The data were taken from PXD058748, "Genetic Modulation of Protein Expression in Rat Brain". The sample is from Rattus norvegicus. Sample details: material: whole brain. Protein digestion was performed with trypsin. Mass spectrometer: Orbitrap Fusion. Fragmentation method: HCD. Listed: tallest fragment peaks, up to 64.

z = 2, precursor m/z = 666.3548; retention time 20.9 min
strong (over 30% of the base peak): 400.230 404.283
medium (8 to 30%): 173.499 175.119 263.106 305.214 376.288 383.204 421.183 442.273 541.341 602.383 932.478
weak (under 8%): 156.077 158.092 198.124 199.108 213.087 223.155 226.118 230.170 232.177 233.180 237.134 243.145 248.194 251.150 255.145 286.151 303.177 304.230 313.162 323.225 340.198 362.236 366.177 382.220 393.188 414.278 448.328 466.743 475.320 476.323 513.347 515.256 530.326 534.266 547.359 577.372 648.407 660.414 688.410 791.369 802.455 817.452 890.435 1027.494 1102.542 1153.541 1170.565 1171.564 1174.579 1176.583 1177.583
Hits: {"[TMTpro]-HVFEDPQR": 0.99}
Mods: a TMTpro tag on the N-terminus
Formula: C53[13C]7H91N15[15N]2O17
Calculated monoisotopic mass: 1330.6954 Da
Precursor mass error: -0.3 ppm
Bonds covered: 7 of 7
Observed mass: 1330.695 Da
Order not fixed by the main ion series: none
Explained peaks: 158.092 y1-NH3, 175.119 y1, 198.124 int PQ-CO, 213.087 int DP, 226.118 int PQ, 286.151 y2-NH3, 303.177 y2, 305.214 intact tag, 382.220 y3-H2O, 383.204 y3-NH3, 400.230 y3, 414.278 a1, 442.273 b1, 466.743 b5²⁺, 513.347 a2, 515.256 y4, 541.341 b2, 660.414 a3, 688.410 b3, 791.369 y6, 817.452 b4, 890.435 y7, 932.478 b5